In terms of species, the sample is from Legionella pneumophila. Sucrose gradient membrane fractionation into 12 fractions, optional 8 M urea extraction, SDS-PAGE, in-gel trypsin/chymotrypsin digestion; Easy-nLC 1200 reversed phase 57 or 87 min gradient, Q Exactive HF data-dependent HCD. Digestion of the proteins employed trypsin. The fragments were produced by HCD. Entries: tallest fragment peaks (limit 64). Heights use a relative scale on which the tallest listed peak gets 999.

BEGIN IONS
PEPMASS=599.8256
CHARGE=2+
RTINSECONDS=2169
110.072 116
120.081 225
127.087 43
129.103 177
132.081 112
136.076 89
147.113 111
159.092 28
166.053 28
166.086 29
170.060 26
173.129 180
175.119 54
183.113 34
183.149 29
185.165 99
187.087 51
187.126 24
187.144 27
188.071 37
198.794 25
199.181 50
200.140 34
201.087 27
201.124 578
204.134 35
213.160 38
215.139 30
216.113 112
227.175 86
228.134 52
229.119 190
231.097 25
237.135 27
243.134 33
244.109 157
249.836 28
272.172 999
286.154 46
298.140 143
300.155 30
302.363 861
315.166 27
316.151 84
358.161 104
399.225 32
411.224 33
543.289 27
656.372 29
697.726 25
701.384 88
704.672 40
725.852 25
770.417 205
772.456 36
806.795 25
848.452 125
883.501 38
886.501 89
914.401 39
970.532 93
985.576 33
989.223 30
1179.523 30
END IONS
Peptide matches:
1. DISINLGVDPR (confidence 0.99)
Modified residues: none | Calculated monoisotopic mass: 1197.6354 Da | Bonds covered: 6 of 10 | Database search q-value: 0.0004 | Observed mass: 1197.637 Da | Termini: one end was not made by the enzyme
Assigned peaks: 272.17 = y2, 201.12 = a2, 770.42 = y7, 229.12 = b2, 298.14 = b3-H2O, 970.53 = y9, 316.15 = b3, 175.12 = y1, 883.50 = y8, 411.22 = b4-H2O, 543.29 = y5, 315.17 = int SIN